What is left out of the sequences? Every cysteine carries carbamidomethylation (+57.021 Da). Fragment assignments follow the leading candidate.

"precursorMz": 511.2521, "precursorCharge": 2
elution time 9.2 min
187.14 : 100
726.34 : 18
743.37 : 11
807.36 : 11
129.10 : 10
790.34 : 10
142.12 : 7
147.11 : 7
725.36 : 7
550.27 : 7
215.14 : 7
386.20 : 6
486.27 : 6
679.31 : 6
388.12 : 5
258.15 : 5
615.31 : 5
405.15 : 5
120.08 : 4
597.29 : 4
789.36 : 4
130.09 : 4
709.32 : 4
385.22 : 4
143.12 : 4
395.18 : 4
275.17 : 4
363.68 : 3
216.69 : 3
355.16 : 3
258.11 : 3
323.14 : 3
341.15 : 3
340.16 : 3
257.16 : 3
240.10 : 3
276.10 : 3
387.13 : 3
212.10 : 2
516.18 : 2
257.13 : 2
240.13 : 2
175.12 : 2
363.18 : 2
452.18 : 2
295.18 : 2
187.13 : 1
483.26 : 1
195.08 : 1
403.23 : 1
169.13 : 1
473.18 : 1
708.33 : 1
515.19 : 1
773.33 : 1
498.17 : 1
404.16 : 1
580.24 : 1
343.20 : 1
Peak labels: 187.14 a(2), 743.37 y(6)-CH4SO, 807.36 y(6), 129.10 y(1)-H2O, 790.34 y(6)-NH3, 147.11 y(1), 550.27 y(4), 215.14 b(2), 386.20 y(3)-NH3, 486.27 y(4)-CH4SO, 679.31 y(5), 258.15 y(2)-NH3, 405.15 int. QEM[Oxidation], 789.36 y(6)-H2O, 130.09 y(1)-NH3, 385.22 y(3)-H2O, 395.18 y(6)-H2O++, 275.17 y(2), 258.11 int. QE, 257.16 y(2)-H2O, 240.10 int. QE-H2O, 276.10 int. M[Oxidation]Q, 387.13 int. QEM[Oxidation]-H2O, 257.13 int. QQ, 403.23 y(3), 404.16 int. M[Oxidation]QQ, 343.20 b(3)
Peptide matches:
#1 TIQEM[Oxidation]QQK - confident, 99%
PTMs: oxidation on M5 | Formula: C41H72N12O16S | Explained intensity: 69% | From protein: Alpha-actinin-4 (Actn4, P57780) | Residues: 325-332

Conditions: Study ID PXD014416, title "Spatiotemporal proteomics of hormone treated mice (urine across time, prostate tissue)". The sample is from Mus musculus. Sample details: material: prostate; treatment: untreated; time: 8 weeks. Cleavage enzyme: trypsin. Setup: Q Exactive, HCD.